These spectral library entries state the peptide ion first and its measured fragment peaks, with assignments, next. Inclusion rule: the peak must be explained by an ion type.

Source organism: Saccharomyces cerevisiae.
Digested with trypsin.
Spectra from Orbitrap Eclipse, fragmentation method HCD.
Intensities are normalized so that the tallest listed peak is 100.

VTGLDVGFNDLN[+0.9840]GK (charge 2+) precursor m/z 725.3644
(173.1277, 21%) (a2)
(187.1057, 6%) (y2-NH3)
(201.1229, 19%) (b2)
(204.1331, 11%) (y2)
(240.1332, 26%) (b3-H2O)
(258.1430, 13%) (b3)
(272.1581, 5%) (int TGL)
(286.1386, 10%) (int GLD)
(319.1609, 7%) (y3)
(343.2325, 18%) (a4)
(371.2299, 4%) (b4)
(387.1870, 18%) (int TGLD)
(432.2460, 6%) (y4)
(458.2589, 8%) (a5)
(468.2466, 7%) (b5-H2O)
(486.2535, 15%) (b5)
(661.3150, 14%) (y6)
(808.3822, 16%) (y7)
(865.4021, 100%) (y8)
(964.4717, 39%) (y9)
(1079.4982, 55%) (y10)
(1192.5930, 8%) (y11)
(1249.6016, 49%) (y12)
Est. probability: 0.98

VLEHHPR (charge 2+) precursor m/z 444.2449
(175.1184, 12%) (y1)
(185.1642, 49%) (a2)
(213.1591, 19%) (b2)
(215.1383, 7%) (int LE-CO)
(239.1130, 2%) (int EH-CO)
(243.1330, 3%) (int LE)
(247.1302, 2%) (int HH-CO)
(249.0976, 6%) (int EH-H2O)
(255.1443, 4%) (y2-NH3)
(267.1080, 9%) (int EH)
(272.1711, 61%) (y2)
(273.6478, 51%) (y4 2+)
(275.1242, 8%) (int HH)
(329.1634, 16%) (y5-H2O 2+)
(338.1688, 17%) (y5 2+)
(386.1559, 7%) (int EHH-H2O)
(392.2030, 4%) (y3-NH3)
(394.7106, 45%) (y6 2+)
(404.1667, 7%) (int EHH)
(409.2295, 56%) (y3)
(451.2644, 6%) (a4)
(479.2591, 6%) (b4)
(517.2495, 4%) (int LEHH)
(529.2606, 2%) (y4-NH3)
(546.2878, 65%) (y4)
(588.3220, 9%) (a5)
(616.3175, 6%) (b5)
(657.3197, 10%) (y5-H2O)
(675.3290, 100%) (y5)
(771.3914, 2%) (y6-NH3)
(788.4125, 27%) (y6)
Est. probability: 0.99

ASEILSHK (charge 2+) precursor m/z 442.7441
(159.0753, 24%) (b2)
(266.1583, 17%) (y2-H2O)
(270.1079, 41%) (b3-H2O)
(284.1707, 45%) (y2)
(288.1186, 38%) (b3)
(330.1666, 28%) (int SEI)
(338.1817, 13%) (int LSH)
(353.1927, 15%) (y3-H2O)
(354.7045, 50%) (y6-H2O 2+)
(371.2023, 74%) (y3)
(407.2249, 42%) (y7 2+)
(484.2859, 100%) (y4)
(597.3694, 98%) (y5)
(708.4020, 22%) (y6-H2O)
(726.4076, 82%) (y6)
(813.4457, 38%) (y7)
Est. probability: 0.99

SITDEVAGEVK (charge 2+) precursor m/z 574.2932
(173.1277, 100%) (a2)
(201.1225, 28%) (b2)
(215.1393, 18%) (int IT)
(217.0803, 9%) (int TD)
(246.1806, 10%) (y2)
(258.1057, 10%) (int AGE)
(346.1236, 6%) (int TDE)
(432.2411, 6%) (y4)
(503.2811, 14%) (y5)
(602.3505, 9%) (y6)
(731.3917, 17%) (y7)
(846.4186, 29%) (y8)
(947.4658, 97%) (y9)
Est. probability: 0.99

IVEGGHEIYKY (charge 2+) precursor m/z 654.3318
(185.1639, 92%) (a2)
(213.1590, 44%) (b2)
(292.1643, 15%) (y2-H2O)
(310.1756, 24%) (y2)
(473.2395, 8%) (y3)
(539.2538, 14%) (y9-H2O 2+)
(548.2578, 19%) (y9 2+)
(597.7920, 21%) (y10 2+)
(722.3467, 22%) (b7)
(835.4268, 32%) (b8)
(966.4645, 41%) (y8)
(970.4926, 8%) (a9)
(998.4828, 43%) (b9)
(1077.4940, 20%) (y9-H2O)
(1095.5078, 100%) (y9)
(1194.5750, 21%) (y10)
Est. probability: 0.99